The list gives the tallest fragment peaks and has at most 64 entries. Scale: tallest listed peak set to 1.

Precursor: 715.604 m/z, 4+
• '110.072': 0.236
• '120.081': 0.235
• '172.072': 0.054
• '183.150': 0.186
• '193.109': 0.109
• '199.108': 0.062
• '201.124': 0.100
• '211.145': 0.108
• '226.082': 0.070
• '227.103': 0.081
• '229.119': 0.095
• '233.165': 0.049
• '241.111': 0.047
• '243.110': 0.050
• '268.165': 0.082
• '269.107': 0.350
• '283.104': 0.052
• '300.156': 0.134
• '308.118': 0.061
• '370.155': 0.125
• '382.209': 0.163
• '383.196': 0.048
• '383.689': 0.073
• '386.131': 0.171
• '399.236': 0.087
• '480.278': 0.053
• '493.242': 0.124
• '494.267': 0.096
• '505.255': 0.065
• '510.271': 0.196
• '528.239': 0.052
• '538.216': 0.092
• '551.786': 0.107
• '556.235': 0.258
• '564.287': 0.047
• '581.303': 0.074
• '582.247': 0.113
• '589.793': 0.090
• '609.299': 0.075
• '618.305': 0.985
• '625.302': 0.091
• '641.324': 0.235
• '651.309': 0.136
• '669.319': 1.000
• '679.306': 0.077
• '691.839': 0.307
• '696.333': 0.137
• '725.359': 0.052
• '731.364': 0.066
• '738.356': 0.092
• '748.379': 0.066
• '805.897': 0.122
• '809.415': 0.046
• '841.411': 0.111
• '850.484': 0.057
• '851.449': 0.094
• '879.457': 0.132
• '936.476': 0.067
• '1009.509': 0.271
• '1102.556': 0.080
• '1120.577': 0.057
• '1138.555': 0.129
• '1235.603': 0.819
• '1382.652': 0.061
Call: HMTWIPLGNQADLFPEGTIRPVHDD [99%]
Calculated mass: 2858.3810 Da | Explained intensity: 84% | Backbone bonds with an ion: 18 of 24 | Source protein: DNA-directed RNA polymerases I and III subunit RPAC1 (POLR1C, O15160) | Position in protein: 172-196 | Residues whose order the peaks leave open: H1-M2, N9-Q10, G17-T18, P21-V22, H23-D25
Annotation:
669.32 → b5
618.31 → y11^2+
1235.60 → y11
269.11 → b2
691.84 → y12^2+
1009.51 → y9
556.24 → b4
110.07 → immonium H
641.32 → a5
120.08 → immonium F
510.27 → internal PLGNQ
183.15 → internal IP-CO
386.13 → y3
382.21 → internal PLGN
651.31 → b5-H2O
300.16 → internal ADL
879.46 → b7
1138.56 → y10
370.16 → b3
805.90 → y14^2+
582.25 → y5
841.41 → y15^2+
211.15 → internal IP
201.12 → internal DL-CO
229.12 → internal DL
851.45 → y7
738.36 → y6
538.22 → b4-H2O
589.79 → b10^2+
268.17 → internal PLG
227.10 → internal PE
609.30 → y11-H2O^2+
581.30 → internal PLGNQA
383.69 → b6^2+
936.48 → b8
748.38 → y13^2+
505.26 → y9^2+
199.11 → internal PE-CO
1382.65 → y12
172.07 → internal GN
528.24 → a4
243.11 → internal NQ
241.11 → a2

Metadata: Sample species: Homo sapiens. The peptide ions were fragmented by HCD.